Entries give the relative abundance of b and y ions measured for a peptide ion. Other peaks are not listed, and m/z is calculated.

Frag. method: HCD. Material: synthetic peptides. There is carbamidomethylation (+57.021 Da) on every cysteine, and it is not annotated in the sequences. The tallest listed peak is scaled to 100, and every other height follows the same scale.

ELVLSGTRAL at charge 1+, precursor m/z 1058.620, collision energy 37
243.13; 100 b2 / 342.20; 60 b3 / 359.24; 7 y3 / 455.29; 12 b4 / 517.31; 10 y5 / 604.34; 9 y6 / 700.39; 8 b7 / 856.49; 17 b8 / 927.53; 7 b9 / 929.58; 15 y9

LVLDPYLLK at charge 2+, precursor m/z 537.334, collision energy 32
147.11; 6 y1 / 213.16; 67 b2 / 260.20; 10 y2 / 317.20; 7 y5^2 / 326.24; 3 b3 / 373.28; 14 y3 / 441.27; 4 b4 / 536.34; 4 y4 / 633.40; 100 y5 / 701.39; 2 b6
748.42; 27 y6 / 814.47; 2 b7 / 861.51; 85 y7 / 960.58; 10 y8

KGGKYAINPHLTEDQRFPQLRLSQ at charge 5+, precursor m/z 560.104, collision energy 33
147.08; 30 y1 / 186.12; 10 b2 / 234.11; 6 y2 / 243.15; 5 b3 / 303.17; 5 b6^2 / 347.19; 7 y3 / 356.20; 7 b10^3 / 371.24; 15 b4 / 393.89; 3 b11^3 / 465.26; 9 b9^2
470.59; 3 b13^3 / 533.79; 25 b10^2 / 534.30; 21 b5 / 572.83; 8 y9^2 / 590.34; 8 b11^2 / 605.34; 8 b6 / 616.38; 8 y5 / 623.33; 20 y15^3 / 636.86; 100 y10^2 / 655.68; 18 y16^3
694.38; 28 y11^2 / 731.39; 7 y18^3 / 755.07; 9 y19^3 / 758.90; 26 y12^2 / 762.89; 5 b14^2 / 809.42; 66 y13^2 / 841.49; 8 y7 / 865.96; 23 y14^2 / 934.49; 6 y15^2 / 983.02; 10 y16^2

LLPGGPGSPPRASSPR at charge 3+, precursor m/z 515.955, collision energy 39
175.12; 12 y1 / 227.18; 5 b2 / 272.17; 3 y2 / 434.24; 10 y8^2 / 446.24; 1 y4 / 477.76; 3 y9^2 / 506.27; 11 y10^2 / 517.27; 2 y5 / 554.80; 19 y11^2 / 583.31; 36 y12^2
611.82; 100 y13^2 / 660.34; 47 y14^2 / 867.48; 2 y8

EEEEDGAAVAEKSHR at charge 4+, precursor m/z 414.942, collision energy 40
156.59; 2 y2^2 / 175.12; 76 y1 / 259.09; 40 b2 / 264.16; 28 y4^2 / 276.16; 2 y7^3 / 312.18; 23 y2 / 328.68; 17 y5^2 / 364.20; 100 y6^2 / 388.14; 9 b3 / 399.21; 87 y3
413.73; 31 y7^2 / 449.25; 19 y8^2 / 484.77; 3 y9^2 / 513.28; 3 y10^2 / 517.18; 3 b4 / 527.30; 63 y4 / 656.35; 32 y5 / 689.23; 2 b6 / 727.38; 57 y6 / 826.45; 6 y7
897.49; 2 y8

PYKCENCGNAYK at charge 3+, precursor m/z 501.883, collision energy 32
147.11; 81 y1 / 195.11; 2 b3^2 / 261.12; 28 b2 / 310.18; 57 y2 / 339.65; 11 b5^2 / 356.66; 12 y6^2 / 381.21; 28 y3 / 389.22; 10 b3 / 396.67; 17 b6^2 / 476.69; 8 b7^2
495.26; 21 y4 / 505.20; 6 b8^2 / 549.25; 8 b4 / 552.28; 100 y5 / 558.22; 7 y9^2 / 562.22; 30 b9^2 / 597.74; 27 b10^2 / 622.26; 75 y10^2 / 678.29; 36 b5 / 703.79; 88 y11^2
712.31; 78 y6 / 792.33; 10 b6 / 826.35; 24 y7 / 955.39; 15 y8 / 1009.39; 2 b8 / 1115.42; 50 y9 / 1123.43; 1 b9 / 1194.47; 5 b10 / 1243.52; 2 y10

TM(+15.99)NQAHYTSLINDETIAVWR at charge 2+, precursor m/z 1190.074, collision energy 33
175.12; 39 y1 / 249.09; 24 b2 / 361.20; 41 y2 / 363.13; 15 b3 / 460.27; 20 y3 / 491.19; 22 b4 / 531.30; 49 y4 / 562.23; 34 b5 / 644.39; 17 y5 / 699.29; 56 b6
745.44; 29 y6 / 862.35; 44 b7 / 874.48; 93 y7 / 909.46; 78 y15^2 / 944.98; 7 y16^2 / 963.40; 15 b8 / 989.51; 24 y8 / 1009.01; 5 y17^2 / 1066.03; 32 y18^2 / 1103.55; 80 y9
1163.52; 17 b10 / 1216.63; 66 y10 / 1276.60; 15 b11 / 1329.72; 39 y11 / 1416.75; 68 y12 / 1517.80; 100 y13 / 1680.86; 61 y14 / 1817.92; 20 y15

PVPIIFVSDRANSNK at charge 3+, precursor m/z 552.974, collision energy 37
147.11; 24 y1 / 197.13; 66 b2 / 261.16; 38 y2 / 294.18; 2 b3 / 345.19; 2 y6^2 / 348.19; 8 y3 / 446.22; 6 y8^2 / 462.23; 5 y4 / 495.75; 19 y9^2 / 533.27; 2 y5
569.29; 54 y10^2 / 625.83; 79 y11^2 / 682.37; 19 y12^2 / 689.37; 23 y6 / 730.90; 33 y13^2 / 804.40; 11 y7 / 891.43; 74 y8 / 990.50; 77 y9 / 1137.56; 100 y10 / 1250.65; 58 y11
1363.73; 7 y12

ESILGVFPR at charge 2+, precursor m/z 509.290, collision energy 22
175.12; 1 y1 / 217.08; 7 b2 / 272.17; 10 y2 / 330.17; 19 b3 / 344.71; 9 y6^2 / 401.25; 6 y7^2 / 419.24; 50 y3 / 443.25; 8 b4 / 500.27; 4 b5 / 518.31; 13 y4
575.33; 100 y5 / 599.34; 2 b6 / 688.41; 41 y6 / 801.50; 8 y7